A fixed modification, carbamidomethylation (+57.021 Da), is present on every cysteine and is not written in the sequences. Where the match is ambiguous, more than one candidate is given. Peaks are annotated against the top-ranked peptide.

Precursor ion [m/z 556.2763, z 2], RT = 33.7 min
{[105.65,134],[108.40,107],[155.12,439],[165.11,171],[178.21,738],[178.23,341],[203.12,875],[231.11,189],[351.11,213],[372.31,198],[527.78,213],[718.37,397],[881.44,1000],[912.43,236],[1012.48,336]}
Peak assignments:
a2	203.12
b2	231.11
y5	718.37
y6	881.44
y7	1012.48
Suggested sequence: VMYEK[+114.0429]EAK [70%]; VMYEKEAK[+114.0429] [20%]
The fragments leave the site open.

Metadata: Sample: Homo sapiens. Experimental condition: strain: HEK293T; material: cells; genotype: mysterin wild type overexpression; extract: K-ε-GG ubiquitin remnant peptide enrichment. The proteins underwent trypsin digestion. Spectra were acquired by HCD fragmentation; the instrument was Orbitrap Fusion Lumos.